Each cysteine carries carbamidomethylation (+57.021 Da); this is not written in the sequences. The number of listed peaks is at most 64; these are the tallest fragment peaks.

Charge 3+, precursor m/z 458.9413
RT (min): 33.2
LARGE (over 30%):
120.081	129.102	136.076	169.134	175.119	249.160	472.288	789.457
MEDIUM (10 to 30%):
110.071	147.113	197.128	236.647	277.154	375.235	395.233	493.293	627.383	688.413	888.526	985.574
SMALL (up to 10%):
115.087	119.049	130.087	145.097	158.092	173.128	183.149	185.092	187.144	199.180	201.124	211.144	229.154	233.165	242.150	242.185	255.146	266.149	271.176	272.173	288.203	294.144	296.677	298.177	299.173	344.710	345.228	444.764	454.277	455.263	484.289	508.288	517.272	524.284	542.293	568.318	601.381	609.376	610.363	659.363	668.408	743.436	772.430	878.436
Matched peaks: 136.076 -> Imm-Y | 789.457 -> y7 | 249.160 -> a2 | 169.134 -> int(PV-28) | 175.119 -> y1 | 493.293 -> y9(2+) | 197.128 -> int(PV) | 688.413 -> y6 | 277.154 -> b2 | 888.526 -> y8 | 395.233 -> y7(2+) | 985.574 -> y9 | 601.381 -> y5 | 201.124 -> int(VT) | 158.092 -> y1-17 | 183.149 -> int(IP-28) | 211.144 -> int(IP) | 173.128 -> int(VT-28) | 271.176 -> y2-17 | 288.203 -> y2 | 444.764 -> y8(2+) | 298.177 -> int(PVT) | 484.289 -> y9-18(2+) | 772.430 -> y7-17 | 344.710 -> y6(2+) | 299.173 -> int(NAI)
Candidates, best first:
- YLIPVTSKNAIR, 0.99
Modifications: none
Molecular formula: C63H107N17O17
Precursor mass error: -0.7 ppm
Explained intensity: 53%
Measured neutral mass: 1373.802 Da

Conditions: Sample details: run type: standard. For these spectra the fragmentation method was HCD. These are synthetic peptides, not a digest.